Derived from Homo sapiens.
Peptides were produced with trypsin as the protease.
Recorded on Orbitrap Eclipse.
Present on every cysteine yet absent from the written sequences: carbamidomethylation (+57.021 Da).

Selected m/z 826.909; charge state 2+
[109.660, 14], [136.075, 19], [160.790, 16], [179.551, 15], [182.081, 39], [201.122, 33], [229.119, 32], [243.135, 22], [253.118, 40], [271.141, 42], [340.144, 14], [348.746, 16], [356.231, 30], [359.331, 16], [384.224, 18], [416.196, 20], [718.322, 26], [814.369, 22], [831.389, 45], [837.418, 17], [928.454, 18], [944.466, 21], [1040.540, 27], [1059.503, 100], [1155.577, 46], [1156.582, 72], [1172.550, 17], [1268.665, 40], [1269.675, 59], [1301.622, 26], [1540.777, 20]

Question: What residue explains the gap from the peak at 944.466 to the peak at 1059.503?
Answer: The distance between the peaks is 115.037, which fits the residue mass of aspartate (D), 115.027.

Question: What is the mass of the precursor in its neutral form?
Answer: A neutral mass of 1651.803 Da follows from (m/z − 1.00728) × 2.

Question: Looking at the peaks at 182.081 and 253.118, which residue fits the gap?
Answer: The gap equals 71.037 and corresponds to alanine (A), which has a residue mass of 71.037.

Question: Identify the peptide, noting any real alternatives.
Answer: {"VEM[+15.9949]LDNLLDIEVAY": "very high"}

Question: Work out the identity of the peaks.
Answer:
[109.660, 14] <?>, [136.075, 19] <imm(Y)>, [160.790, 16] <?>, [179.551, 15] <?>, [182.081, 39] <y(1)>, [201.122, 33] <a(2)>, [229.119, 32] <b(2)>, [243.135, 22] <int(IE)>, [253.118, 40] <y(2)>, [271.141, 42] <?>, [340.144, 14] <?>, [348.746, 16] <?>, [356.231, 30] <?>, [359.331, 16] <?>, [384.224, 18] <?>, [416.196, 20] <?>, [718.322, 26] <?>, [814.369, 22] <b(7)-NH3>, [831.389, 45] <b(7)>, [837.418, 17] <?>, [928.454, 18] <?>, [944.466, 21] <b(8)>, [1040.540, 27] <?>, [1059.503, 100] <b(9)>, [1155.577, 46] <b(10)-NH3>, [1156.582, 72] <?>, [1172.550, 17] <?>, [1268.665, 40] <?>, [1269.675, 59] <?>, [1301.622, 26] <b(11)>, [1540.777, 20] <?>

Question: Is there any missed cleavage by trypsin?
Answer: No site was missed.